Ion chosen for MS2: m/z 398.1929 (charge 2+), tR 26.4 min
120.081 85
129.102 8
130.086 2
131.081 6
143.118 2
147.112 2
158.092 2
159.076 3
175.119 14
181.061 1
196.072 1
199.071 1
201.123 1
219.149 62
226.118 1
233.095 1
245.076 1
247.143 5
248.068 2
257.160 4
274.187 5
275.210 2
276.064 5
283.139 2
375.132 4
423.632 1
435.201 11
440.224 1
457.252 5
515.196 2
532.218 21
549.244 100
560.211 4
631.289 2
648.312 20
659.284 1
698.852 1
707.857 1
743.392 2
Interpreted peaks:
* 175.119 = y_1
* 274.187 = y_2
* 549.244 = y_4
* 648.312 = y_5
* 247.143 = b_2
* 158.092 = y_1-NH3
* 257.160 = y_2-NH3
* 532.218 = y_4-NH3
* 631.289 = y_5-NH3
* 219.149 = a_2
* 248.068 = int N[Deamidated]C[Carbamidomethyl]-CO
* 276.064 = int N[Deamidated]C[Carbamidomethyl]
* 375.132 = int VN[Deamidated]C[Carbamidomethyl]
* 120.081 = imm. F
Sequences that fit:
#1 FVN[Deamidated]C[Carbamidomethyl]VR: fairly confident, 95%
Modified residues: deamidation on N3 and carbamidomethylation on C4 | Elemental formula: C34H54N10O10S | Theoretical neutral mass: 794.3745 Da | Precursor error: -4.1 ppm | Share of listed intensity explained: 83% | From protein: WD repeat-containing protein 1 (WDR1, O75083) | Protein positions: 191-196

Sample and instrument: Taxonomy: Homo sapiens. Enzyme: trypsin. Fragmentation mode: HCD.